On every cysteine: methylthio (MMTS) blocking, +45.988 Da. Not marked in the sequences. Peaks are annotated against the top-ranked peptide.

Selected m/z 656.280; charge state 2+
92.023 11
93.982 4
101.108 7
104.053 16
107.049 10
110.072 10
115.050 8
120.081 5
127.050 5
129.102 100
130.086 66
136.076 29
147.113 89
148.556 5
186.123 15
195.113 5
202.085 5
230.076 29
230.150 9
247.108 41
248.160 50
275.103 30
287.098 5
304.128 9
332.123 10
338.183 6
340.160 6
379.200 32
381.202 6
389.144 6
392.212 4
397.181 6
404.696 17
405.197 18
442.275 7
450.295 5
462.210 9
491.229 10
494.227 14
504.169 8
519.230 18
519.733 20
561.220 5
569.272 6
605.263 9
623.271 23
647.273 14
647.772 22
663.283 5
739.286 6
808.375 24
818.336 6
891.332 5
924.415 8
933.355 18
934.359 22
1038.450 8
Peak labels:
y1 +K: 147.11
y2 +T: 248.16
y3 +M: 379.20
y4 +D: 494.23
y5 +E: 623.27
y7++ +GK: 404.70
y8++ +D: 462.21
y10++ +GG: 519.23
b2 +(-17.03)-QY: 275.10
b3 +G: 332.12
b4 +G: 389.14
b5 +D: 504.17
b8 +GKE: 818.34
b9 +D: 933.36
y1-H2O: 129.10
y1-NH3: 130.09
y2-H2O: 230.15
y5-H2O: 605.26
a2: 247.11
a3: 304.13
prec-H2O++: 647.27
internal GG: 115.05
internal GK: 186.12
internal GGD: 230.08
internal GGDG: 287.10
imm. K: 101.11
imm. M: 104.05
imm. Y: 136.08
y10++ iso1: 519.73
Candidates, best first:
- (-17.03)-QYGGDGKEDMTK: 0.99
Modifications: cyclisation to pyroglutamate on the N-terminus; Molecular formula: C54H82N14O22S; Cleavages seen: 9 of 11; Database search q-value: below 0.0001; Protein: ATP synthase-coupling factor 6, mitochondrial (LOC103507338, A0A1S3CXW6); Position in protein: 77-88; Neutral mass: 1310.545 Da

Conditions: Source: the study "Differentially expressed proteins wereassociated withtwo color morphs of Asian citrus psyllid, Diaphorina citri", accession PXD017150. Species sampled: Diaphorina citri. The protease used was trypsin. Instrument used: Q Exactive.